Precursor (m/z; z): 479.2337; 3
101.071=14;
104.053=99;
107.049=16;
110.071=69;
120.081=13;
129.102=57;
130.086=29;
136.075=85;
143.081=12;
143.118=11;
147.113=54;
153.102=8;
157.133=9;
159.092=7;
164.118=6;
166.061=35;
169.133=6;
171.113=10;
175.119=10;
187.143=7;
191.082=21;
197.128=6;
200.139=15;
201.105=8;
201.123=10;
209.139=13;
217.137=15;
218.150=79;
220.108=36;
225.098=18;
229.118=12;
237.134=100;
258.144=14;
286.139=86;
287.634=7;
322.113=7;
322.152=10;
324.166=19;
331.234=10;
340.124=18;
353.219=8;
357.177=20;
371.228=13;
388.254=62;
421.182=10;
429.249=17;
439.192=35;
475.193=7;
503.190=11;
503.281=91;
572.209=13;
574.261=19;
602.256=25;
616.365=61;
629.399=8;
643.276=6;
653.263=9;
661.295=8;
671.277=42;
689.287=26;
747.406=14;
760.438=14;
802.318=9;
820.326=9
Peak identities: [(147.113, "y1"), (218.150, "y2"), (331.234, "y3"), (388.254, "y4"), (503.281, "y5"), (616.365, "y6"), (747.406, "y7"), (237.134, "b2"), (324.166, "b3"), (439.192, "b4"), (602.256, "b5"), (689.287, "b6"), (820.326, "b7"), (129.102, "y1-H2O"), (130.086, "y1-NH3"), (200.139, "y2-H2O"), (201.123, "y2-NH3"), (371.228, "y4-NH3"), (421.182, "b4-H2O"), (671.277, "b6-H2O"), (802.318, "b7-H2O"), (209.139, "a2"), (574.261, "a5"), (661.295, "a6"), (143.118, "internal-GL-CO"), (171.113, "internal-GL"), (225.098, "internal-HS"), (229.118, "internal-ID"), (286.139, "internal-IDG"), (322.113, "internal-HSD-H2O"), (340.124, "internal-HSD"), (357.177, "internal-DGLA"), (503.190, "internal-HSDY"), (104.053, "immonium M"), (110.071, "immonium H"), (136.075, "immonium Y")]
Candidate sequences:
* VHSDYSMIDGLAK: high
Chemical formula: C62H98N16O21S; Bond coverage: 11 of 12; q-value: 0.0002; Measured neutral mass: 1434.679 Da; Order not fixed by the main ion series: V1-H2

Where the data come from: The proteins underwent trypsin digestion. Frag. method: HCD.